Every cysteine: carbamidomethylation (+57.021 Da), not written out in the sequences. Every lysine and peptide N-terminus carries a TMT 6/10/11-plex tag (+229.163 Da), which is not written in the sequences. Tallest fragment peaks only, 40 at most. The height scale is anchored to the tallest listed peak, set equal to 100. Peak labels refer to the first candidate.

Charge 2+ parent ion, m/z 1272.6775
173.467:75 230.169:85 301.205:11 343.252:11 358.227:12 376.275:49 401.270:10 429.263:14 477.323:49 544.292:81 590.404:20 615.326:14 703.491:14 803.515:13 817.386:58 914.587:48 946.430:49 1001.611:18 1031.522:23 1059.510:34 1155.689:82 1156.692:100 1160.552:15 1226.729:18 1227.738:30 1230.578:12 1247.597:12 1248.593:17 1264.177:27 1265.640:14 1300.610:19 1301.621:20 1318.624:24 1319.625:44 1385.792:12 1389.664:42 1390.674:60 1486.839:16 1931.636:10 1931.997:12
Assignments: 1156.692 [y9 isotope], 230.169 [whole tag], 1155.689 [y9], 544.292 [b4], 1390.674 [b13 isotope], 817.386 [b7], 477.323 [y2], 946.430 [b8], 376.275 [y1], 914.587 [y6], 1389.664 [b13], 1059.510 [b9], 1264.177 [parent-17^2+], 1318.624 [b12], 1031.522 [a9], 590.404 [y3], 1301.621 [b12-18 isotope], 1300.610 [b12-18], 1226.729 [y10], 1001.611 [y7], 1248.593 [b11 isotope], 1160.552 [b10], 615.326 [b5], 429.263 [b3], 703.491 [y4], 1247.597 [b11], 358.227 [b2], 301.205 [b1], 401.270 [a3]
Likeliest peptide: AGADASDEITSAAPGSPNLLTK
Estimated confidence: high, 99%
Formula: C103[13C]8H184N26[15N]2O39
Precursor mass error: -3.1 ppm
Intensity explained: 80%
Backbone bonds with an ion: 18 of 21
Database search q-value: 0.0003
Protein's organism: Chaetomium thermophilum
Stretches of unproven order: S6-D7, P14-G15, P17-N18

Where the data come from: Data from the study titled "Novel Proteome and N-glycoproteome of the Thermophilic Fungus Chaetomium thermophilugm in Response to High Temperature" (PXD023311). This one is from Thermochaetoides thermophila. The digest was prepared with trypsin. Data were collected with HCD fragmentation on Q Exactive Plus.